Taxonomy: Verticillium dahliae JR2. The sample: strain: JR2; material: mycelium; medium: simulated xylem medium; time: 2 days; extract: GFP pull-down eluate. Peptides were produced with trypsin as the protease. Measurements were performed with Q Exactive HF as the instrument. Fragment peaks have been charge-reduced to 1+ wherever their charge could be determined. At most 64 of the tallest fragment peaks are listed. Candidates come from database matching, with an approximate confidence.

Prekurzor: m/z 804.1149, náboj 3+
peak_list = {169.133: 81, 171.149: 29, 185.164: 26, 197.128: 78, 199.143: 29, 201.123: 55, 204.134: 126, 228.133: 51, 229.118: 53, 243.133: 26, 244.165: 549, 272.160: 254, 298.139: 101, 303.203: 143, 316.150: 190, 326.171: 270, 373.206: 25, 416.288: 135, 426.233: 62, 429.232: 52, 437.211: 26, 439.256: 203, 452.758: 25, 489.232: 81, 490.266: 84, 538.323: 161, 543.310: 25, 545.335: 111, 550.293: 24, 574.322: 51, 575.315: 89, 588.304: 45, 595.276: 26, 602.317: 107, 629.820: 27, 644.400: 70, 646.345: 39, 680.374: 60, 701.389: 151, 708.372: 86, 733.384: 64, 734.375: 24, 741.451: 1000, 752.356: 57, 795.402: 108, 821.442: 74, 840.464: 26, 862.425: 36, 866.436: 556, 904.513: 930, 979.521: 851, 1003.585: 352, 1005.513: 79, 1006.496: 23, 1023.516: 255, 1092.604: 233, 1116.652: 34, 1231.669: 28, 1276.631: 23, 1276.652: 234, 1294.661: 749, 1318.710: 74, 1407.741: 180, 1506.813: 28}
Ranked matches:
- [+57.0215]-TLTAVHDAILSDLVYPVEIVGK: 60%
Assigned peaks:
- 204.13: y2 +GK
- 303.20: y3 +V
- 416.29: y4 +I
- 545.34: y5 +E
- 644.40: y6 +V
- 741.45: y7 +P
- 904.51: y8 +Y
- 452.76: y8++
- 1003.59: y9 +V
- 1116.65: y10 +L
- 1231.67: y11 +D
- 1318.71: y12 +S
- 272.16: b2 +[+57.0215]-TL
- 373.21: b3 +T
- 543.31: b5 +AV
- 680.37: b6 +H
- 795.40: b7 +D
- 866.44: b8 +A
- 979.52: b9 +I
- 490.27: b9++
- 1092.60: b10 +L
- 1294.66: b12 +SD
- 1407.74: b13 +L
- 1506.81: b14 +V
- 426.23: b4-H2O
- 1276.65: b12-H2O
- 244.17: a2
- 169.13: int(PV-CO)
- 197.13: int(PV)
- 201.12: int(LS)
- 229.12: int(DL)
- 243.13: int(EI)
- 298.14: int(LSD-H2O)
- 316.15: int(LSD)
- 326.17: int(PVE)
- 429.23: int(ILSD)
- 437.21: int(HDAI)
- 439.26: int(PVEI)
- 489.23: int(YPVE)
- 538.32: int(PVEIV)